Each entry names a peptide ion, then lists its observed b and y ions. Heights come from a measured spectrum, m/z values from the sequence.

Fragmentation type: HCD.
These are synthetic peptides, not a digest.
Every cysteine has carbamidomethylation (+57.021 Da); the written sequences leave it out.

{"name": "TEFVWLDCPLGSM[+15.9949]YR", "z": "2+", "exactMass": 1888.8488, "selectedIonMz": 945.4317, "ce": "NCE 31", "data": [[175.119, 6, "y1"], [231.098, 100, "b2"], [378.166, 90, "b3"], [477.234, 30, "b4"], [572.250, 4, "y4"], [629.271, 17, "y5"], [663.314, 14, "b5"], [776.398, 20, "b6"], [839.408, 44, "y7"], [999.439, 36, "y8"], [1051.455, 22, "b8"], [1114.466, 60, "y9"], [1227.550, 42, "y10"], [1413.629, 34, "y11"], [1512.697, 4, "y12"]]}

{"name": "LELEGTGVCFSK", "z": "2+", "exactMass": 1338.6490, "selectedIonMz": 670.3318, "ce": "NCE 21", "data": [[147.113, 9, "y1"], [234.145, 9, "y2"], [243.134, 100, "b2"], [356.218, 29, "b3"], [381.213, 6, "y3"], [485.261, 17, "b4"], [541.244, 19, "y4"], [549.268, 63, "y10++"], [613.790, 7, "y11++"], [640.312, 4, "y5"], [643.330, 13, "b6"], [697.334, 18, "y6"], [798.381, 13, "y7"], [799.420, 9, "b8"], [855.403, 64, "y8"], [984.445, 45, "y9"], [1097.530, 53, "y10"], [1106.519, 4, "b10"]]}

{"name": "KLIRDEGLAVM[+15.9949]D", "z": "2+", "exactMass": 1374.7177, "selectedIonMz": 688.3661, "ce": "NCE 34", "data": [[134.045, 1, "y1"], [242.186, 2, "b2"], [281.080, 100, "y2"], [355.270, 1, "b3"], [378.224, 1, "b6++"], [380.149, 16, "y3"], [406.735, 2, "b7++"], [451.186, 3, "y4"], [463.277, 15, "b8++"], [498.795, 45, "b9++"], [511.371, 4, "b4"], [548.330, 19, "b10++"], [621.847, 5, "b11++"], [626.398, 7, "b5"], [755.441, 8, "b6"], [812.462, 7, "b7"], [925.547, 20, "b8"], [996.584, 54, "b9"], [1021.462, 1, "y9"], [1095.652, 29, "b10"], [1134.546, 2, "y10"], [1247.630, 2, "y11"]]}

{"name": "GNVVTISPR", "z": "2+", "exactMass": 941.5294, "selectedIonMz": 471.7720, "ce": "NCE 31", "data": [[172.072, 55, "b2"], [175.119, 3, "y1"], [271.140, 33, "b3"], [272.172, 5, "y2"], [287.171, 1, "y5++"], [359.204, 15, "y3"], [370.208, 2, "b4"], [443.261, 1, "y8++"], [471.256, 1, "b5"], [472.288, 29, "y4"], [573.336, 100, "y5"], [672.404, 71, "y6"], [771.472, 10, "y7"]]}

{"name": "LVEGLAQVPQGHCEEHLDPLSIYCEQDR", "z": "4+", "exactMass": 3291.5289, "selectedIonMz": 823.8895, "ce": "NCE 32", "data": [[175.119, 27, "y1"], [213.160, 91, "b2"], [290.146, 4, "y2"], [342.202, 10, "b3"], [354.142, 2, "y5++"], [399.224, 15, "b4"], [418.204, 10, "y3"], [435.674, 6, "y6++"], [512.308, 5, "b5"], [547.247, 13, "y4"], [583.345, 4, "b6"], [640.801, 17, "y10++"], [698.314, 1, "y11++"], [707.278, 38, "y5"], [711.404, 4, "b7"], [810.472, 2, "b8"], [828.362, 19, "y20+++"], [861.385, 5, "y21+++"], [870.341, 43, "y6"], [904.071, 1, "y22+++"], [927.750, 8, "y23+++"], [965.445, 2, "y24+++"], [983.425, 13, "y7"], [984.452, 10, "y25+++"], [1006.978, 3, "b18++"], [1027.466, 9, "y26+++"], [1032.443, 7, "y16++"], [1060.489, 3, "y27+++"], [1070.457, 30, "y8"], [1100.973, 5, "y17++"], [1129.484, 11, "y18++"], [1155.563, 1, "b21++"], [1183.541, 6, "y9"], [1193.513, 1, "y19++"], [1242.039, 100, "y20++"], [1280.594, 72, "y10"], [1291.574, 12, "y21++"], [1355.603, 1, "y22++"], [1391.121, 3, "y23++"], [1395.621, 17, "y11"], [1508.705, 6, "y12"], [1645.764, 2, "y13"], [1647.780, 2, "b15"]]}

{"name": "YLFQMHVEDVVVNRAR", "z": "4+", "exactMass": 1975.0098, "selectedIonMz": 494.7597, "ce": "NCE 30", "data": [[175.119, 5, "y1"], [277.155, 12, "b2"], [357.722, 2, "y6++"], [407.256, 31, "y7++"], [431.906, 20, "y11+++"], [464.770, 6, "y8++"], [475.586, 16, "y12+++"], [518.272, 6, "y13+++"], [529.291, 17, "y9++"], [567.295, 100, "y14+++"], [578.825, 38, "y10++"], [604.989, 23, "y15+++"], [647.355, 56, "y11++"], [712.875, 75, "y12++"], [776.904, 18, "y13++"], [813.505, 1, "y7"], [850.438, 4, "y14++"]]}

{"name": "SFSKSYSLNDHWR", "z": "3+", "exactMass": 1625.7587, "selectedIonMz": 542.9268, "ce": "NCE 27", "data": [[175.119, 6, "y1"], [235.108, 25, "b2"], [249.632, 6, "y3++"], [361.198, 13, "y2"], [364.167, 6, "y5++"], [450.235, 3, "b4"], [464.225, 12, "y7++"], [498.257, 15, "y3"], [545.757, 10, "y8++"], [589.273, 34, "y9++"], [613.284, 7, "y4"], [633.791, 4, "b11++"], [653.320, 11, "y10++"], [696.836, 100, "y11++"], [727.327, 22, "y5"], [787.362, 7, "b7"], [840.411, 5, "y6"], [927.443, 5, "y7"], [1090.506, 4, "y8"]]}

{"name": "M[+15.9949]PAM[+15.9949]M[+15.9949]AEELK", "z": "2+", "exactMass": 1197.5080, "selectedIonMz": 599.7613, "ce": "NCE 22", "data": [[147.113, 56, "y1"], [245.095, 68, "b2"], [260.197, 100, "y2"], [316.133, 29, "b3"], [389.239, 37, "y3"], [442.199, 4, "y7++"], [463.168, 14, "b4"], [477.717, 58, "y8++"], [518.282, 21, "y4"], [526.244, 60, "y9++"], [589.319, 46, "y5"], [610.203, 7, "b5"], [681.240, 10, "b6"], [736.355, 30, "y6"], [810.283, 18, "b7"], [883.390, 77, "y7"], [939.326, 61, "b8"], [954.427, 60, "y8"], [1051.480, 25, "y9"], [1052.410, 35, "b9"]]}

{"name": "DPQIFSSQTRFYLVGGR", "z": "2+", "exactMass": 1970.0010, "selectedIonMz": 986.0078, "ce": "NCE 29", "data": [[175.119, 1, "y1"], [289.162, 1, "y3"], [341.146, 1, "b3"], [388.230, 1, "y4"], [454.230, 1, "b4"], [759.397, 1, "y13++"], [811.446, 1, "y7"], [815.939, 1, "y14++"], [879.968, 1, "y15++"], [928.494, 100, "y16++"], [1682.854, 1, "b14"]]}